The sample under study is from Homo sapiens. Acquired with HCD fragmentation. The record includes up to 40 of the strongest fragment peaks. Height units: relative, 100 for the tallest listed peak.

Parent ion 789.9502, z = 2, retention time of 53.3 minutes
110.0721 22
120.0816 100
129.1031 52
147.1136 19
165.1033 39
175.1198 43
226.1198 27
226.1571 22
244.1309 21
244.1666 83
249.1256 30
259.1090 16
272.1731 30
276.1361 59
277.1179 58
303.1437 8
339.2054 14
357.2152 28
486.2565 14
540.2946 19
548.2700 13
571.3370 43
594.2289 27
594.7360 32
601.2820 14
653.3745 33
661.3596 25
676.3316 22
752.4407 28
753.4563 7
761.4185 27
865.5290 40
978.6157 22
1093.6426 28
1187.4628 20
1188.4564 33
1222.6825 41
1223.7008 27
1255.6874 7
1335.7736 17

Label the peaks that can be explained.
y1 175.12
y4 540.29
y5 653.37
y6 752.44
y7 865.53
y8 978.62
y9 1093.64
y10 1222.68
y11 1335.77
b2 244.13
b3 357.22
b4 486.26
b5 601.28
b2-H2O 226.12
b3-H2O 339.21
Imm-H 110.07

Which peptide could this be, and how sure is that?
DKIEDILVLHLDR - firm

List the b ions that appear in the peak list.
b2, b3, b4 and b5.

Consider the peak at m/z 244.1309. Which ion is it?
m/z 244.1309 is assigned as b2, that is, the first 2 residues (DK), charge 1+.

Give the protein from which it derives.
Inositol polyphosphate 5-phosphatase OCRL (OCRL, Q01968), residues 651 to 663 (other genes whose proteins hold it: 1).